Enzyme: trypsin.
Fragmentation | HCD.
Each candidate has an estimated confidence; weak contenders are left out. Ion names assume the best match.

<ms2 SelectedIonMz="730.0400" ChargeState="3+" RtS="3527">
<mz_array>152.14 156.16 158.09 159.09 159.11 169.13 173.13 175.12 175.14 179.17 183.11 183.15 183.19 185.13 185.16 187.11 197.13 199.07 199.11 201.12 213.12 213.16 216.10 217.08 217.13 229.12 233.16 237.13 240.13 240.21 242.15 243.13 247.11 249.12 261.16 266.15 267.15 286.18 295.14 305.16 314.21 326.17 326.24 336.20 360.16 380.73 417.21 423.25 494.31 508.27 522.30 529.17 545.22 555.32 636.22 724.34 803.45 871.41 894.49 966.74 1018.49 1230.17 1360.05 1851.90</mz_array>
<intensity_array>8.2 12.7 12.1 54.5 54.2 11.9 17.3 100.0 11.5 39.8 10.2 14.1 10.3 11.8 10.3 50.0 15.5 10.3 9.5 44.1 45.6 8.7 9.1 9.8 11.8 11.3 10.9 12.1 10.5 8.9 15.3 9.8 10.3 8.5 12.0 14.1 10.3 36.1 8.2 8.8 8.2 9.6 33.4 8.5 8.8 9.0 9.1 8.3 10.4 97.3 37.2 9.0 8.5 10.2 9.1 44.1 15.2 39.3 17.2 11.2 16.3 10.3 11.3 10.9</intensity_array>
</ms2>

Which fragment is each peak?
{"y_1": 175.12, "y_3": 508.27, "y_5": 724.34, "y_6": 871.41, "y_7": 1018.49, "b_2": 187.11, "b_3": 286.18, "b_5": 522.30, "b_9": 894.49, "y_1-NH3": 158.09, "y_2-NH3": 305.16, "a_2": 159.11, "a_5": 494.31, "TD-H2O internal": 199.07, "TD internal": 217.08, "LF-CO internal": 233.16, "VH internal": 237.13, "FT internal": 249.12, "LF internal": 261.16, "FF-CO internal": 267.15, "FF internal": 295.14, "VVH internal": 336.20, "Imm-W": 159.09}

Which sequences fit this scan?
#1 SVVVHPFAGYLFFTDWFR: 0.99

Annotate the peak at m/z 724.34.
m/z: 724.34 | Ion: y_5 | Description: the last 5 residues (TDWFR), charge 1+

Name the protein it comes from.
Low-density lipoprotein receptor-related protein 2 (LRP2, P98164), residues 830 to 847.

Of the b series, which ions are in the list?
b2, b3, b5 and b9.